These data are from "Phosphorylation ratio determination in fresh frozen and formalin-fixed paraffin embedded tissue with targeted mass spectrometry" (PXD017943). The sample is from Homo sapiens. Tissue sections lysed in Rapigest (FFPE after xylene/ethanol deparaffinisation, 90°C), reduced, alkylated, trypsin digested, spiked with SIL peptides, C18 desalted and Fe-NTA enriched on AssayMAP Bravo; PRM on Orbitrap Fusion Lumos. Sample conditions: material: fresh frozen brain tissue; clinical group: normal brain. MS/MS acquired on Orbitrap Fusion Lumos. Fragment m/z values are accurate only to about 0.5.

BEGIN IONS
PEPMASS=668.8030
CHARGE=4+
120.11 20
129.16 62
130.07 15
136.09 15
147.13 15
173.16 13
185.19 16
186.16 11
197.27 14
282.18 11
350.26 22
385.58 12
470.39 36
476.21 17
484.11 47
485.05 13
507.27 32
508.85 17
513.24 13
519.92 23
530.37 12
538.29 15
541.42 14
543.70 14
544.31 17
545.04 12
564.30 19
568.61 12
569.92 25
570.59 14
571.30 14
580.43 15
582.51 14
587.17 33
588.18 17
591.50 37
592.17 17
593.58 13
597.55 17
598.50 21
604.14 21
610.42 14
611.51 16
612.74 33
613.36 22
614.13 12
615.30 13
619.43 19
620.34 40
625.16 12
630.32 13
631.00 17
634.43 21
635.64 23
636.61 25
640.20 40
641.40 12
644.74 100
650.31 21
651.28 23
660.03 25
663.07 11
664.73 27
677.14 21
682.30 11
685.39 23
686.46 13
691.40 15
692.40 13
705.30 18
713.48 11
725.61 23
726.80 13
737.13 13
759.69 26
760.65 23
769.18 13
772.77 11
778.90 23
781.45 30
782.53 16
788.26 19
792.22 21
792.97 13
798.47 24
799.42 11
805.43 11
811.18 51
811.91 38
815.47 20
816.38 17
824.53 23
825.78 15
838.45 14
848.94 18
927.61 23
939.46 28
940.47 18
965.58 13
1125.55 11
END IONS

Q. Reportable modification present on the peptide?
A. Yes, it is modified: phosphorylation on S10.

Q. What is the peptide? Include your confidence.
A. VLHYGDLEES(ph)PQGEVPHDSLQDK
Est. probability: 0.99
Also possible: none

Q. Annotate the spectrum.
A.
m/z 147.13: y1
m/z 705.30: y6
m/z 939.46: y8
m/z 470.39: y8++
m/z 612.74: y11++
m/z 677.14: y12++
m/z 725.61: y13++
m/z 484.11: y13+++
m/z 350.26: b3
m/z 513.24: b4
m/z 685.39: b6
m/z 798.47: b7
m/z 927.61: b8
m/z 129.16: y1-H2O
m/z 507.27: y14-H3PO4+++
m/z 1125.55: b10-H3PO4
m/z 185.19: a2
m/z 644.74: p-H3PO4++++
m/z 136.09: imm(Y)
m/z 686.46: b6 iso1
m/z 799.42: b7 iso1
m/z 940.47: y8 iso1